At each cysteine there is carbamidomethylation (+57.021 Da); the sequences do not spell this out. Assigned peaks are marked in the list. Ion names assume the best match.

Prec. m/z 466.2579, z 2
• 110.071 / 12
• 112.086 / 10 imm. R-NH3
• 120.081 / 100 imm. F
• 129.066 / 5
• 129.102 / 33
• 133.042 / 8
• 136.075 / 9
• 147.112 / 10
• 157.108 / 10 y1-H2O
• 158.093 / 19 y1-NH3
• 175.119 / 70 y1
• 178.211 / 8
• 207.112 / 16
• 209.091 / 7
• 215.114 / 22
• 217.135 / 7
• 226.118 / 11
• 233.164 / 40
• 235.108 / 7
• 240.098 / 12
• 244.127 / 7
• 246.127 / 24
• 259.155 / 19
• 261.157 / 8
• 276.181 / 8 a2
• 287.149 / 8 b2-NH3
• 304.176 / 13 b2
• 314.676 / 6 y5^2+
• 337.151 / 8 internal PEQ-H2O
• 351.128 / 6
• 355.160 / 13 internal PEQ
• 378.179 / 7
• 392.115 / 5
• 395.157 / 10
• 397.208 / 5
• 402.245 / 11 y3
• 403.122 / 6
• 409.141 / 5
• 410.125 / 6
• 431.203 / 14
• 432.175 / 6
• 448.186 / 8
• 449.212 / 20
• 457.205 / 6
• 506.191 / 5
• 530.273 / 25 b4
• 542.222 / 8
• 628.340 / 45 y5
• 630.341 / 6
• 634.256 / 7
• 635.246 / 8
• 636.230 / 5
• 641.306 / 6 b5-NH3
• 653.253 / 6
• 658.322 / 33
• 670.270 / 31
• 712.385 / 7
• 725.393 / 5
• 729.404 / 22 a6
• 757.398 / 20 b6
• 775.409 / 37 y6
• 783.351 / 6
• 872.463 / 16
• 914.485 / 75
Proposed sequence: RFPEQVR
Probability correct: 98%
Alternatives: none found
Mods: none | Molecular formula: C41H66N14O11 | Intensity explained: 42% | Bonds covered: 4 of 6 | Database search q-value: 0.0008 | Observed mass: 930.501 Da | Order taken from the database: P3-E4, Q5-V6

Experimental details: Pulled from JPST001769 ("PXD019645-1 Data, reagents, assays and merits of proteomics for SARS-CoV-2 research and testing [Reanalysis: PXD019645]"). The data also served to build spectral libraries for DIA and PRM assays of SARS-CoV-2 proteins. Digest: trypsin. Spectra from Orbitrap Fusion Lumos.